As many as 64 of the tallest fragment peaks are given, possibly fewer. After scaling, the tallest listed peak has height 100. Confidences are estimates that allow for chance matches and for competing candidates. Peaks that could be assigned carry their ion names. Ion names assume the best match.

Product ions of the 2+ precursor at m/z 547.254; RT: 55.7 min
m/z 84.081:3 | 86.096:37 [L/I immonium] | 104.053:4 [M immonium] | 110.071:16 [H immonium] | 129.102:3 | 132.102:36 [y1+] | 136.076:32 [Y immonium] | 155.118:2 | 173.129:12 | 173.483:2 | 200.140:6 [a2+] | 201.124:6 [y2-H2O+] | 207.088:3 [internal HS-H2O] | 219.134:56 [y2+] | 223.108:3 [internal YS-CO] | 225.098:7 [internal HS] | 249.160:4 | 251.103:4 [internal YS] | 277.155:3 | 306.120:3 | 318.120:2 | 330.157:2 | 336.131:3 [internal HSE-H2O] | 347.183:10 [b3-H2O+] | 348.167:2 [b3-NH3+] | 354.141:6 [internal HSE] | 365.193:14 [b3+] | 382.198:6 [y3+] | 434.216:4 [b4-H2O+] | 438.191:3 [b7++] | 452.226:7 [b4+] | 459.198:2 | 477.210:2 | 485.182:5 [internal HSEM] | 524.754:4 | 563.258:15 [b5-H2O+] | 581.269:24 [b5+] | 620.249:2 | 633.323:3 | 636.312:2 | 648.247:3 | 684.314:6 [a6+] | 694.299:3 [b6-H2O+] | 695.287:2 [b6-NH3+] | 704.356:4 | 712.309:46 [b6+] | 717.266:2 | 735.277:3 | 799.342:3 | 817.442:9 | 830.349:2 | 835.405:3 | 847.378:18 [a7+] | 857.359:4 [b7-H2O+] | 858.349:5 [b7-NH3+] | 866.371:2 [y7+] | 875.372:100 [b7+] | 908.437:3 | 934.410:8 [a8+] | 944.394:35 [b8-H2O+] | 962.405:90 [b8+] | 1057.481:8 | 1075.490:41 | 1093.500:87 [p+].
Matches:
* NIHSEMYSL (prob. 99%)
Modified residues: none
Chemical formula: C47H72N12O16S
Calculated monoisotopic mass: 1092.4910 Da
Backbone bonds with an ion: 7 of 8
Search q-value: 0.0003
Measured neutral mass: 1092.493 Da
Order taken from the database: N1-I2

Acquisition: The sample material stems from Homo sapiens. The sample: run type: fraction series; strain: SK-N-MC expressing HLA-A*02:01; material: cells; health: Ewing sarcoma; treatment: untreated; extract: HLA class I peptides (bb7.2 immunoprecipitation); fraction: 10. The peptides were measured without protease digestion. What were the spectra measured on? Orbitrap Fusion.